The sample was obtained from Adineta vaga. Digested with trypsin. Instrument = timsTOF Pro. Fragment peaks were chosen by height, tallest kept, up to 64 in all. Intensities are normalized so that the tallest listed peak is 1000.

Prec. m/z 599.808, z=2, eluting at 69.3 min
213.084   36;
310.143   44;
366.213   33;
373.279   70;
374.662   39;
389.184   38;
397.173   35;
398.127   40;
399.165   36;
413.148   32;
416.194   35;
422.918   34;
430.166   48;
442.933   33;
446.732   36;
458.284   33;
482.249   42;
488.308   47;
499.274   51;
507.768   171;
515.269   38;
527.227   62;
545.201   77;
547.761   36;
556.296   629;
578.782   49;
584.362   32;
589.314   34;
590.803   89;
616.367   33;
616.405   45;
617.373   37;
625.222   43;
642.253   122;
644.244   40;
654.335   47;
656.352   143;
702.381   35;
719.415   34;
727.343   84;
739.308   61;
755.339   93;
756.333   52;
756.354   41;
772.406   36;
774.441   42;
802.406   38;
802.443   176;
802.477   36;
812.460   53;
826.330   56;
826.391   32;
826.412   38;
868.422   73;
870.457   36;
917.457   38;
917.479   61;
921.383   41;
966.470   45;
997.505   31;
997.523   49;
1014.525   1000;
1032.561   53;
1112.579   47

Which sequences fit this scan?
1) SPPDWQDILK (prob. 0.99)

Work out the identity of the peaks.
373.279 (y3+), 488.308 (y4+), 616.367 (y5+), 802.443 (y6+), 917.479 (y7+), 1014.525 (y8+), 507.768 (y8++), 556.296 (y9++), 397.173 (b4+), 826.330 (b7+), 997.505 (y8-NH3+), 590.803 (precursor-H2O++), 310.143 (internal-PPD), 399.165 (internal-PDW), 527.227 (internal-PDWQ), 545.201 (internal-DWQD), 642.253 (internal-PDWQD), 739.308 (internal-PPDWQD), 755.339 (internal-PDWQDI)

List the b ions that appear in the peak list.
b4 and b7.

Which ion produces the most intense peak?
The signal at m/z 1014.525 corresponds to y8+, namely the last 8 residues (PDWQDILK), charge 1+.

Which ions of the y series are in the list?
y3, y4, y5, y6, y7, y8 and y9.

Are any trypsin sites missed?
No missed cleavages.